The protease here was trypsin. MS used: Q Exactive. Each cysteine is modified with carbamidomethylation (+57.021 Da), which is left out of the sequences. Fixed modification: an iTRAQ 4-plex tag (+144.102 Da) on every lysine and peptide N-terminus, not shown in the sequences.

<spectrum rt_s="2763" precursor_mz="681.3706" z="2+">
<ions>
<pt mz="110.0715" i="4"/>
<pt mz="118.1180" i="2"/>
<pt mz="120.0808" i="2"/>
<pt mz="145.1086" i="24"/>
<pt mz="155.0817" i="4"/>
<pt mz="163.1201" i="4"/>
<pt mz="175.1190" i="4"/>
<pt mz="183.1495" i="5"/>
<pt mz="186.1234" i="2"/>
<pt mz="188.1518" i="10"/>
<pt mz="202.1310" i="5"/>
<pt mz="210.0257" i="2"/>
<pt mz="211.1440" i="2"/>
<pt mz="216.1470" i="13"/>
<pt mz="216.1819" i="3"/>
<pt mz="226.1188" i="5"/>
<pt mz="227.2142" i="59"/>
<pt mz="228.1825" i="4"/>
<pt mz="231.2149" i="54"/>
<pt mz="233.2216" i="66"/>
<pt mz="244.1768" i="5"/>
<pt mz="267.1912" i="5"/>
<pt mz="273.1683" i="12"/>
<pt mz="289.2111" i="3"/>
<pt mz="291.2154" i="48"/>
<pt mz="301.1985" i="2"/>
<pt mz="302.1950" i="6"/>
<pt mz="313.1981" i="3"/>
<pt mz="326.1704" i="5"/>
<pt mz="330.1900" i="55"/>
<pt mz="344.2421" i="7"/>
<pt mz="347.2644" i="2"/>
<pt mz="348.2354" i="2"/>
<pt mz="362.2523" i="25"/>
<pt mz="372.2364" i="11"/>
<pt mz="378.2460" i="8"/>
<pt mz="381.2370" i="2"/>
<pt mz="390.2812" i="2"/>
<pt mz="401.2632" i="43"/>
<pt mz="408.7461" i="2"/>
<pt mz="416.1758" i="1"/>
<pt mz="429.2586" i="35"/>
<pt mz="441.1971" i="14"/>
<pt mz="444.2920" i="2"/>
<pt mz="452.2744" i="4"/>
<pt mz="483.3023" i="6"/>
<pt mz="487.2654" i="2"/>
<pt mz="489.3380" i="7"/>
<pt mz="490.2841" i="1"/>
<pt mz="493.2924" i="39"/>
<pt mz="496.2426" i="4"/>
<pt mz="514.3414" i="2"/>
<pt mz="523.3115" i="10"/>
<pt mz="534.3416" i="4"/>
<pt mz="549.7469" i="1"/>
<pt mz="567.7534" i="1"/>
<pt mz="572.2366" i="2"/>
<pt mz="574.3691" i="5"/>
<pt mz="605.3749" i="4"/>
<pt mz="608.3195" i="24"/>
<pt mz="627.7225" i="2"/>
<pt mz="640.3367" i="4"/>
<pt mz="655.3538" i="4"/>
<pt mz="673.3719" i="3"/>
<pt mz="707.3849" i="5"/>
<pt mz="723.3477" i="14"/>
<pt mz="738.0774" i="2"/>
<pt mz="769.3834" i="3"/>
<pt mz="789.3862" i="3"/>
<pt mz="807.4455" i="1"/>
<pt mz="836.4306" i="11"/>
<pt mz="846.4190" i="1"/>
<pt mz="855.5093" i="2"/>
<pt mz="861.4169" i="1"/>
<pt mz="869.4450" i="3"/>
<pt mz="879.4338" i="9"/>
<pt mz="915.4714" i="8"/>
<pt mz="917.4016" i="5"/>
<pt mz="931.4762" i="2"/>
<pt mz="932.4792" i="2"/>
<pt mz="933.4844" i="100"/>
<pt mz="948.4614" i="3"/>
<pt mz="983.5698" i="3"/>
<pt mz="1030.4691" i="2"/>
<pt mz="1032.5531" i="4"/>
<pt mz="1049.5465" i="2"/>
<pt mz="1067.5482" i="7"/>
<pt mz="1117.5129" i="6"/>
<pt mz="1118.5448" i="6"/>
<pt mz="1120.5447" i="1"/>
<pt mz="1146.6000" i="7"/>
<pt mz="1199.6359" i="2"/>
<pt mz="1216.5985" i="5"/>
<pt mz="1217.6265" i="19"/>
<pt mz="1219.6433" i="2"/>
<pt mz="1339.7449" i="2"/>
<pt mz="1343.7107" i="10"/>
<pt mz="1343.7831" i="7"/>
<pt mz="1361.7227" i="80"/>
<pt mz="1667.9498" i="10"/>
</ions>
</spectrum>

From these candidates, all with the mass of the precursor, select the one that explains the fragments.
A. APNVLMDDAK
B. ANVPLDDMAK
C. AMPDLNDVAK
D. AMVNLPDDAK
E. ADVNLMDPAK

The answer is ANVPLDDMAK, option B. For the b and y ions, the match counts are 8 for A, 13 for B, 4 for C, 5 for D and 4 for E.

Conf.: secure
Interpreted peaks:
y1: 291.22
y2: 362.25
y3: 493.29
y4: 608.32
y5: 723.35
y6: 836.43
y7: 933.48
y8: 1032.55
y9: 1146.60
b1: 216.15
b2: 330.19
b3: 429.26
b7: 869.45
y2-H2O: 344.24
y7-H2O: 915.47
a1: 188.15
a2: 302.20
a3: 401.26
int. PL-CO: 183.15
int. PL: 211.14
int. PLD: 326.17
int. PLDD: 441.20
int. PLDDM: 572.24
cleaved tag: 145.11
Another precursor seems to contribute: GAVPGAVNSDVVVRPSVK/3 at m/z 680.40, with b2 273.17, b3 372.24, y2 390.28, y4 574.37, y11 1343.78, y15 1667.95